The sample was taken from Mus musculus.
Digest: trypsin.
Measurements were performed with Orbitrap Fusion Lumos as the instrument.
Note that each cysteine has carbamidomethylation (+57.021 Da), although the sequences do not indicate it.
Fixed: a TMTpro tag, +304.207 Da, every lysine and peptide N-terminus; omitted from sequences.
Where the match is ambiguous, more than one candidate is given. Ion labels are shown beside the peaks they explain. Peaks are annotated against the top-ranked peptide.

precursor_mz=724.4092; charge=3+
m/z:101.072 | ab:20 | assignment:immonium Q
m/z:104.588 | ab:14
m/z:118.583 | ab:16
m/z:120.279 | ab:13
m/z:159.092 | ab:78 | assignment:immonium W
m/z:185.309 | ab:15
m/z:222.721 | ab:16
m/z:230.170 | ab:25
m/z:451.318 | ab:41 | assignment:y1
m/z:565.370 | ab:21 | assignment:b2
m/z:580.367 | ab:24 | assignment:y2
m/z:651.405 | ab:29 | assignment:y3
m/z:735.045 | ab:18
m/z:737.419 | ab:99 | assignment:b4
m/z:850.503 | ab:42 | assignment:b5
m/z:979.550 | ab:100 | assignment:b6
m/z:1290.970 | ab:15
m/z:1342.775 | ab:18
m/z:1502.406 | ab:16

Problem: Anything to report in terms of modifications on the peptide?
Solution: No, none to report.

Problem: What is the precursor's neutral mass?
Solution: Evaluating 3 × (m/z − 1.00728) gives 2170.206 Da.

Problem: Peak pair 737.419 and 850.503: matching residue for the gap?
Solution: The separation is 113.084, consistent with leucine or isoleucine (L/I) at residue mass 113.084.

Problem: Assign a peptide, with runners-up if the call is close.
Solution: FLGDIEIWNQAEK
Estimated probability: 0.99

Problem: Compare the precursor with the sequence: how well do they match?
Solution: The expected m/z is 724.4046, making the error +6.4 ppm.

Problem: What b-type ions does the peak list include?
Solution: b2, b4, b5 and b6.